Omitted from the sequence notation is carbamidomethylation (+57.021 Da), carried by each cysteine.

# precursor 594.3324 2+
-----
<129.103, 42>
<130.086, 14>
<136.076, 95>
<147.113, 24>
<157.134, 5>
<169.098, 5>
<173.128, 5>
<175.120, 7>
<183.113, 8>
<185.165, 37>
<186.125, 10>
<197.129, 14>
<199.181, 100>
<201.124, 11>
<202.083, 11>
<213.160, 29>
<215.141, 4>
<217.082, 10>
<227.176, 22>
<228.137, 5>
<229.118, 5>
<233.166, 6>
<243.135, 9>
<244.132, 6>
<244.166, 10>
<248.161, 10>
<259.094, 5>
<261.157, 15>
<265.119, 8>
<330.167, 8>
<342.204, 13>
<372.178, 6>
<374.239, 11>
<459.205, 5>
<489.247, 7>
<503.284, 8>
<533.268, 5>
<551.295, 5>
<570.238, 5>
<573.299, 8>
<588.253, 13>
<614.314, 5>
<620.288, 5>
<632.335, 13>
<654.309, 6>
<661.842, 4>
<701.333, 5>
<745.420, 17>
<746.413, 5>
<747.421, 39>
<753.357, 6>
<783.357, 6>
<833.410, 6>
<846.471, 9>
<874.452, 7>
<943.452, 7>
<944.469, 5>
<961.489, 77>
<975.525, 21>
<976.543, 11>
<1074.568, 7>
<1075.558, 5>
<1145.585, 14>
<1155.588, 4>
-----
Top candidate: LISELEELNK
Estimated confidence: very strong, 99%
Could also be: n/a
Modifications: none | Chemical formula: C52H90N12O19 | Monoisotopic mass: 1186.6445 Da | Intensity explained: 43% | Backbone bonds with an ion: 9 of 9 | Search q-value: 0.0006 | Measured neutral mass: 1186.650 Da
Explained peaks:
-----
<129.103, 42> <y1-H2O>
<130.086, 14> <y1-NH3>
<136.076, 95> <unassigned>
<147.113, 24> <y1>
<157.134, 5> <unassigned>
<169.098, 5> <unassigned>
<173.128, 5> <unassigned>
<175.120, 7> <unassigned>
<183.113, 8> <unassigned>
<185.165, 37> <unassigned>
<186.125, 10> <unassigned>
<197.129, 14> <unassigned>
<199.181, 100> <a2>
<201.124, 11> <unassigned>
<202.083, 11> <unassigned>
<213.160, 29> <unassigned>
<215.141, 4> <unassigned>
<217.082, 10> <unassigned>
<227.176, 22> <b2>
<228.137, 5> <unassigned>
<229.118, 5> <unassigned>
<233.166, 6> <unassigned>
<243.135, 9> <unassigned>
<244.132, 6> <y2-NH3>
<244.166, 10> <unassigned>
<248.161, 10> <unassigned>
<259.094, 5> <unassigned>
<261.157, 15> <y2>
<265.119, 8> <unassigned>
<330.167, 8> <ISE internal>
<342.204, 13> <unassigned>
<372.178, 6> <ELE internal>
<374.239, 11> <y3>
<459.205, 5> <unassigned>
<489.247, 7> <unassigned>
<503.284, 8> <y4>
<533.268, 5> <unassigned>
<551.295, 5> <unassigned>
<570.238, 5> <unassigned>
<573.299, 8> <unassigned>
<588.253, 13> <unassigned>
<614.314, 5> <y5-H2O>
<620.288, 5> <unassigned>
<632.335, 13> <y5>
<654.309, 6> <unassigned>
<661.842, 4> <unassigned>
<701.333, 5> <unassigned>
<745.420, 17> <y6>
<746.413, 5> <unassigned>
<747.421, 39> <unassigned>
<753.357, 6> <unassigned>
<783.357, 6> <unassigned>
<833.410, 6> <unassigned>
<846.471, 9> <unassigned>
<874.452, 7> <y7>
<943.452, 7> <unassigned>
<944.469, 5> <y8-NH3>
<961.489, 77> <y8>
<975.525, 21> <unassigned>
<976.543, 11> <unassigned>
<1074.568, 7> <y9>
<1075.558, 5> <unassigned>
<1145.585, 14> <unassigned>
<1155.588, 4> <unassigned>
-----

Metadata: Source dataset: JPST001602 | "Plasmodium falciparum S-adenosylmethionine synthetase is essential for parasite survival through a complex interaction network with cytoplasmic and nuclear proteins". Experimental condition: organism: Plasmodium falciparum; strain: NF54; extract: streptavidin pull-down of biotinylated proteins; method: nanoLC-MS/MS Orbitrap Exploris 480 DDA positive mode. Digestion was done with trypsin. MS/MS fragmentation: HCD.